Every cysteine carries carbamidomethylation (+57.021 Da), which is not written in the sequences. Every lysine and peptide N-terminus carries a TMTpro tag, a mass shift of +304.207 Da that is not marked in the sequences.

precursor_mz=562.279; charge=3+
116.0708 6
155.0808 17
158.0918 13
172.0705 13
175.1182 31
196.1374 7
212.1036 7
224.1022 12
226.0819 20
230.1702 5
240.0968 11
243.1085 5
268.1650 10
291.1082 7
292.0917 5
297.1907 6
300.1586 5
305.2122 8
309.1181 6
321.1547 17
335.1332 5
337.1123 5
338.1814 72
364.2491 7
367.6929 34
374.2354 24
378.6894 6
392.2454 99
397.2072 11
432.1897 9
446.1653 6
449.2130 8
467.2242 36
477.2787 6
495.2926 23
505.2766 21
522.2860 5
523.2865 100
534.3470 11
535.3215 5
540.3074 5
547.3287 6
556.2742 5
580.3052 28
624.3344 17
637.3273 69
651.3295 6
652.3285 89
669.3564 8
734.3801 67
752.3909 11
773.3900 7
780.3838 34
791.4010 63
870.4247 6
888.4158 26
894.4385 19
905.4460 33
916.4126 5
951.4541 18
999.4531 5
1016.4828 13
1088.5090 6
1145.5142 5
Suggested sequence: SMEQNGPGLEYR
Reliability: 99%
Molecular formula: C65[13C]7H114N18[15N]2O24S; Matched intensity: 83%; Backbone bonds with an ion: 11 of 11; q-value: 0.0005; Protein: Neural cell adhesion molecule L1-like protein (CHL1, O00533); Residues: 737-748; Taxon: Homo sapiens; Neutral mass: 1683.815 Da; Order not fixed by the main ion series: none
Fragment matches:
m/z 175.12: y1
m/z 338.18: y2
m/z 467.22: y3
m/z 580.31: y4
m/z 637.33: y5
m/z 734.38: y6
m/z 367.69: y6(2+)
m/z 791.40: y7
m/z 905.45: y8
m/z 392.25: b1
m/z 523.29: b2
m/z 652.33: b3
m/z 780.38: b4
m/z 894.44: b5
m/z 951.45: b6
m/z 158.09: y1-NH3
m/z 321.15: y2-NH3
m/z 449.21: y3-H2O
m/z 773.39: y7-H2O
m/z 888.42: y8-NH3
m/z 1016.48: y9-NH3
m/z 1145.51: y10-NH3
m/z 505.28: b2-H2O
m/z 1088.51: b8-NH3
m/z 364.25: a1
m/z 495.29: a2
m/z 624.33: a3
m/z 752.39: a4
m/z 556.27: prec-H2O(3+)
m/z 155.08: int GP
m/z 172.07: int NG
m/z 212.10: int GPG
m/z 243.11: int QN
m/z 268.17: int PGL
m/z 397.21: int PGLE
m/z 305.21: cleaved tag

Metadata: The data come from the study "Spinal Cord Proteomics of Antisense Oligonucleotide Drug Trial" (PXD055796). The sample material stems from Homo sapiens. Experimental condition: run type: fraction series; material: spinal cord tissue; extract: high-pH reversed-phase peptide fraction; fraction: 49. Digest: trypsin. How were the spectra acquired? On Orbitrap Astral, using HCD.